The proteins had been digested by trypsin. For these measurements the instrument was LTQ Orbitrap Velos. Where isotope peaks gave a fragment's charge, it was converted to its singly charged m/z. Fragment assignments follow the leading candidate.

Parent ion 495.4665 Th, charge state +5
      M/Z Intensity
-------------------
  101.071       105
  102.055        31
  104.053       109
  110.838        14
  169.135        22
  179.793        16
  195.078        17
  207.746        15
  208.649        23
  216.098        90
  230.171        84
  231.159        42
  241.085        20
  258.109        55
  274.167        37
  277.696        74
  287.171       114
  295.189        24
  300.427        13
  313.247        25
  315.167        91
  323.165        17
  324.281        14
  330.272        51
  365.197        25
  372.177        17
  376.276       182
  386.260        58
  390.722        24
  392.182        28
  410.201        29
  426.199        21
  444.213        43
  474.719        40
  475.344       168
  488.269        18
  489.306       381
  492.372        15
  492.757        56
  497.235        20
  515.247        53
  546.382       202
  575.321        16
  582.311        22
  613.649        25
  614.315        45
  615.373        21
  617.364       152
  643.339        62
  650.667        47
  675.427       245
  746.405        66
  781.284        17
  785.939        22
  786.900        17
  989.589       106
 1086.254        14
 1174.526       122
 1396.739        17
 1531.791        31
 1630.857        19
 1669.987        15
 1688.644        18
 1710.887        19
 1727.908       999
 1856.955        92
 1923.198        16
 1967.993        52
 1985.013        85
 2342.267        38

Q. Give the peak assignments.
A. 1727.908 -> y13, 489.306 -> b2, 617.364 -> b3, 1174.526 -> y10, 104.053 -> imm M, 101.071 -> imm Q, 1856.955 -> y14, 1985.013 -> y15, 230.171 -> intact tag, 746.405 -> b4, 258.109 -> internal QE, 1967.993 -> y15-NH3, 474.719 -> y8++, 2342.267 -> y16, 102.055 -> imm E, 1531.791 -> y11, 410.201 -> y7++, 392.182 -> y10+++, 365.197 -> b4-NH3++, 1710.887 -> y13-NH3, 1630.857 -> y12

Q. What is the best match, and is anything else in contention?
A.
* MK(+229.16)QEPVK(+229.16)PEEGRDMANR, probability 0.99

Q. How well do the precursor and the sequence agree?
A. -0.9 ppm, based on a calculated m/z of 495.4669.

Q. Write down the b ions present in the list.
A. b2, b3 and b4.

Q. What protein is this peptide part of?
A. Transforming protein RhoA (Rhoa, Q9QUI0), residues 134 to 150.